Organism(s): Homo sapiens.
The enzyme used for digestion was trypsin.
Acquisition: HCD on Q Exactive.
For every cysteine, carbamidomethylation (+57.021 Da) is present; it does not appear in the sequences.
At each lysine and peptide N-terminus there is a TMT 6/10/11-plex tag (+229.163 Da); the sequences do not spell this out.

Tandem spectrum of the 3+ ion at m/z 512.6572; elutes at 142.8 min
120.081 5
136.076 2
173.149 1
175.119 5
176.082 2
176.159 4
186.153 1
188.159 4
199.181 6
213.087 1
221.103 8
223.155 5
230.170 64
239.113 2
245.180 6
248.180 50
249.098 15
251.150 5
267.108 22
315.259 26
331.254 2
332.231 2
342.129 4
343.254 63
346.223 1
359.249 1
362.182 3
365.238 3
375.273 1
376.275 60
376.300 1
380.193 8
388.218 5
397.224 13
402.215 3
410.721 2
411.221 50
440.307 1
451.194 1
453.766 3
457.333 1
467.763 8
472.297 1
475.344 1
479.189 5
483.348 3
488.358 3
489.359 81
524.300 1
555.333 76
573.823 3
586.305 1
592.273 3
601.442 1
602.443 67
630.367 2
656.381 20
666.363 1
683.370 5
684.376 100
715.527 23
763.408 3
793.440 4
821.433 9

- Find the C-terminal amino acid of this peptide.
  Lysine (K).

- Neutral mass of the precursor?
  1534.950 Da = 3 × (m/z − 1.00728).

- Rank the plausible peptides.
  IPDEHLILK
Estimated probability: 99%

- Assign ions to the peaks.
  {"internal-PD": 213.087, "internal-HL-CO": 223.155, "whole tag": 230.170, "internal-EH-CO": 239.113, "y2^2+": 245.180, "internal-EH-H2O": 249.098, "internal-HL": 251.150, "internal-EH": 267.108, "a1": 315.259, "internal-PDE": 342.129, "b1": 343.254, "y1-NH3": 359.249, "internal-EHL-H2O": 362.182, "y1": 376.275, "internal-EHL": 380.193, "b5-H2O^2+": 402.215, "b5^2+": 411.221, "b2": 440.307, "b6^2+": 467.763, "internal-PDEH": 479.189, "y2": 489.359, "b7^2+": 524.300, "b3": 555.333, "internal-PDEHL": 592.273, "y3": 602.443, "a4": 656.381, "b4-H2O": 666.363, "b4": 684.376, "y4": 715.527, "a5": 793.440, "b5": 821.433}